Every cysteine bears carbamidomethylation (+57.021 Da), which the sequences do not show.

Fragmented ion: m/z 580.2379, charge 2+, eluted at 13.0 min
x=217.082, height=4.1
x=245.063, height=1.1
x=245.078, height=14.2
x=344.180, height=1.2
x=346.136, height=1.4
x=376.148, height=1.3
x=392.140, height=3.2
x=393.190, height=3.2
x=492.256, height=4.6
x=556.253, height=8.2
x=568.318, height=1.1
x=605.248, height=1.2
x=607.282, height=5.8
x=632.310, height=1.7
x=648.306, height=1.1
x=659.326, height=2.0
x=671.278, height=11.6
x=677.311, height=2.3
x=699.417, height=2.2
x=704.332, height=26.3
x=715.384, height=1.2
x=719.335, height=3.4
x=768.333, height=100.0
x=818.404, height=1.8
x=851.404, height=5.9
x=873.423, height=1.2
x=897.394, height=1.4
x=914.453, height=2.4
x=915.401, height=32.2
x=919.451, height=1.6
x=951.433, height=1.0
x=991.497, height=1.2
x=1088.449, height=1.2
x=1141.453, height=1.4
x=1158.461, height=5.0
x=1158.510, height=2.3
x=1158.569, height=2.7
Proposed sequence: DEFPDYAM[Oxidation]R, very strong
Mods: oxidation on M8
Protein's organism: Akkermansia muciniphila
Precursor neutral mass: 1158.461 Da
Order not shown by the fragments: D1-E2, A7-R9
Peak identities: 217.082 -> a(2)+, 245.078 -> b(2)+, 376.148 -> internal PDY, 392.140 -> b(3)+, 393.190 -> y(3)+, 492.256 -> y(4)-CH4SO+, 556.253 -> y(4)+, 607.282 -> y(5)-CH4SO+, 671.278 -> y(5)+, 704.332 -> y(6)-CH4SO+, 768.333 -> y(6)+, 851.404 -> y(7)-CH4SO+, 897.394 -> y(7)-H2O+, 915.401 -> y(7)+
Likely co-fragmented peptide: LRNPSFAEYYSHPR/3 at m/z 579.62, with 568.318 -> b(5)+, 659.326 -> y(5)+, 715.384 -> b(6)+, 951.433 -> y(7)+

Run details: The sample is from Akkermansia muciniphila ATCC BAA-835. Sample details: strain: ATCC BAA-835; treatment: monoculture; medium: BHI base medium; material: cell pellet; time: 24 h. Enzymatic digestion was performed using trypsin. Spectra were acquired on timsTOF Pro.